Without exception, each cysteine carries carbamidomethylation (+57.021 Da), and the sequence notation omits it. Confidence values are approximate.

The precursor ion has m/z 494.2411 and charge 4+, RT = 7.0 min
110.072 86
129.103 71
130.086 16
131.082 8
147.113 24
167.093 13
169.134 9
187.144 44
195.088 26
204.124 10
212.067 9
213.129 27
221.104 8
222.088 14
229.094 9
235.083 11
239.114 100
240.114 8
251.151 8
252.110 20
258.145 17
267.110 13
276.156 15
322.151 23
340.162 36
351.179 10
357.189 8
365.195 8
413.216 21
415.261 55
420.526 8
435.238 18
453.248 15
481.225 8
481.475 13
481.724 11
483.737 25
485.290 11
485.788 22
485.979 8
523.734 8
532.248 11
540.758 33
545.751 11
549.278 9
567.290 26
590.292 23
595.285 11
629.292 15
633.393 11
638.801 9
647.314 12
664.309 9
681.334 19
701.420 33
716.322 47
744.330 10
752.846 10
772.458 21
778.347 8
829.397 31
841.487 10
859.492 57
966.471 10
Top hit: THTINNNVNHLSSEHEK
Posterior probability: 0.99
Alternatives: none
Chemical formula: C81H128N28O30
Theoretical neutral mass: 1972.9351 Da
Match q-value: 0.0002
Source protein: Uncharacterized protein (PF3D7_1404200, Q8IM52)
Protein positions: 43-59
Organism: Plasmodium falciparum
Stretches of unproven order: T1-H2, H10-L11, S13-E14
Fragment assignments:
110.072 86 imm. H
129.103 71 y1-H2O
130.086 16 y1-NH3
131.082 8 unknown
147.113 24 y1
167.093 13 unknown
169.134 9 unknown
187.144 44 unknown
195.088 26 unknown
204.124 10 unknown
212.067 9 unknown
213.129 27 unknown
221.104 8 b2-H2O
222.088 14 unknown
229.094 9 internal NN
235.083 11 unknown
239.114 100 b2
240.114 8 unknown
251.151 8 internal HL
252.110 20 internal NH
258.145 17 y2-H2O
267.110 13 internal EH
276.156 15 y2
322.151 23 b3-H2O
340.162 36 b3
351.179 10 internal VNH
357.189 8 unknown
365.195 8 internal NHL
413.216 21 y3
415.261 55 unknown
420.526 8 unknown
435.238 18 b4-H2O
453.248 15 b4
481.225 8 unknown
481.475 13 unknown
481.724 11 unknown
483.737 25 y8++
485.290 11 unknown
485.788 22 unknown
485.979 8 unknown
523.734 8 unknown
532.248 11 y9-NH3++
540.758 33 y9++
545.751 11 unknown
549.278 9 b5-H2O
567.290 26 b5
590.292 23 y10++
595.285 11 unknown
629.292 15 y5
633.393 11 unknown
638.801 9 y11-NH3++
647.314 12 y11++
664.309 9 b6-NH3
681.334 19 b6
701.420 33 unknown
716.322 47 y6
744.330 10 unknown
752.846 10 y13-NH3++
772.458 21 unknown
778.347 8 b7-NH3
829.397 31 unknown
841.487 10 unknown
859.492 57 unknown
966.471 10 y8

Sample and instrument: Organism(s): Plasmodium falciparum 3D7. Sample details: strain: 3D7; material: gametocytes; extract: acid-extracted histones, in-gel digest. The proteins had been digested by trypsin. Instrument: Q Exactive Plus.